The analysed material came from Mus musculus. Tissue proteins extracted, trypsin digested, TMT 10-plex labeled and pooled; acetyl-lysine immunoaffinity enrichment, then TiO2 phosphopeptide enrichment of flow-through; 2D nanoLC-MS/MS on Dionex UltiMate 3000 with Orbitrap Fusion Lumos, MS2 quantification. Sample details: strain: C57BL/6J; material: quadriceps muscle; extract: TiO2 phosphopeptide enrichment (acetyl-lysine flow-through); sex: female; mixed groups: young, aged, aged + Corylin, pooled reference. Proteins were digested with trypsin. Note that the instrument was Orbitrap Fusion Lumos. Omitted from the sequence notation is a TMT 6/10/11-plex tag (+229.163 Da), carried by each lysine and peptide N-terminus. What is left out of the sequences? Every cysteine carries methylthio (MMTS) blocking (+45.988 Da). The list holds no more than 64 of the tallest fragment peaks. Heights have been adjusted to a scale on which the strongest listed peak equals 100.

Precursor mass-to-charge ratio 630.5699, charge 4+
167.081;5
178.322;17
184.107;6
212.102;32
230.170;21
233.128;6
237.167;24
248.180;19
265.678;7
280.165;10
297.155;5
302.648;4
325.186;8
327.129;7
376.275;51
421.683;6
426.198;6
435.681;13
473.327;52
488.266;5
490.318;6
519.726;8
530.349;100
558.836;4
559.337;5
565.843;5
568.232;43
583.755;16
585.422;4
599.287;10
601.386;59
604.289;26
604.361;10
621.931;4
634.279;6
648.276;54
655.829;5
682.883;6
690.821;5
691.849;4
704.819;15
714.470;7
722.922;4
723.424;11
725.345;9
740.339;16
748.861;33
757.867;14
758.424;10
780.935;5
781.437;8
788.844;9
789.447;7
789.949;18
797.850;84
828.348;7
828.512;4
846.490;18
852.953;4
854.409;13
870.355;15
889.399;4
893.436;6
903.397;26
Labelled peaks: 376.275 = y1, 473.327 = y2, 237.167 = y2(2+), 530.349 = y3, 265.678 = y3(2+), 601.386 = y4, 714.470 = y5, 828.512 = y6, 870.355 = b5, 435.681 = b5(2+), 519.726 = b7(2+), 583.755 = b8(2+), 648.276 = b9(2+), 704.819 = b10(2+), 740.339 = b11(2+), 797.850 = b12(2+), 903.397 = b14(2+), 604.289 = b3-H3PO4, 302.648 = b3-H3PO4(2+), 599.287 = b9-H3PO4(2+), 655.829 = b10-H3PO4(2+), 748.861 = b12-H3PO4(2+), 788.844 = b12-H2O(2+), 854.409 = b14-H3PO4(2+), 184.107 = int PN-CO, 212.102 = int PN, 297.155 = int PAQ, 325.186 = int PNL, 327.129 = int DPN, 426.198 = int PAQE, 230.170 = tag ion
Proposed sequence: RCS[+79.9663]PAPAQELADPNLAGPK
P(correct): 0.99
Elemental formula: C99[13C]8H178N27[15N]2O34PS2
Monoisotopic mass: 2518.2479 Da
Precursor error: +1.0 ppm
Share of listed intensity explained: 71%
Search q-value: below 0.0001
Protein: Unconventional myosin-XVIIIa (Myo18a, A0A4Y5WWJ7)
Location: 233-251